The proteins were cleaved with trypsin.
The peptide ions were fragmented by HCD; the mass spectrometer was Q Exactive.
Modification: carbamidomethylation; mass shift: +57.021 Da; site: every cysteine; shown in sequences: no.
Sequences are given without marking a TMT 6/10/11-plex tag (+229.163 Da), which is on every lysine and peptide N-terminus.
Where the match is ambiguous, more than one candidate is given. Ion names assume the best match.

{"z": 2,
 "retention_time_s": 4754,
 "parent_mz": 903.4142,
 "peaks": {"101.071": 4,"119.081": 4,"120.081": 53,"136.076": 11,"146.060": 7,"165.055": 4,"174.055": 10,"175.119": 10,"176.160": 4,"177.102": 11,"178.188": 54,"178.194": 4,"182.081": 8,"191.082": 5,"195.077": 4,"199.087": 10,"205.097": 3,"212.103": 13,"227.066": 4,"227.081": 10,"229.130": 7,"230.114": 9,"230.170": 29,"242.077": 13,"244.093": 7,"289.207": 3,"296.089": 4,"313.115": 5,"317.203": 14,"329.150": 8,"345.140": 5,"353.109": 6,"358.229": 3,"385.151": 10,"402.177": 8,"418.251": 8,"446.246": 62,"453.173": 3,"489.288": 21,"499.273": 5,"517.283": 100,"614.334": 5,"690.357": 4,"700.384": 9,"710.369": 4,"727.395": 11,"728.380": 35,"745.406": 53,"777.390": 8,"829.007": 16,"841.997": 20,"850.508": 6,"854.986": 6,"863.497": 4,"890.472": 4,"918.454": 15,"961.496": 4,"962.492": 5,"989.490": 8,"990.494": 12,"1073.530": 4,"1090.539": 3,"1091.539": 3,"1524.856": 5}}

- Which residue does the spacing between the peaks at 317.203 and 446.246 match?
  Gap 129.043: glutamate (E), residue mass 129.043.

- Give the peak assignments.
  b3: 517.283
b2: 446.246
immonium F: 120.081
b5: 728.380
cleaved tag: 230.170
a3: 489.288
b6: 918.454
b1: 317.203
internal PN: 212.103
immonium Y: 136.076
internal GF-CO: 177.102
internal TQ: 230.114
a5: 700.384
y1: 182.081
a2: 418.251
internal PNW[Trp->Kynurenin]: 402.177
b7: 989.490
y2: 329.150
internal QD: 244.093
b4: 614.334
internal TQD: 345.140
b3-H2O: 499.273
b5-H2O: 710.369
immonium Q: 101.071
a7: 961.496
internal GF: 205.097
b8 isotope: 1091.539
b8: 1090.539
a1: 289.207

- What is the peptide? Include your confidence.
  SEAPNW[Trp->Kynurenin]ATQDSGFY (prob. 90%)

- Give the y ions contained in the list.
  y1 and y2.

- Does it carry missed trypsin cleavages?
  No missed sites.

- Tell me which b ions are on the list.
  b1, b2, b3, b4, b5, b6, b7 and b8.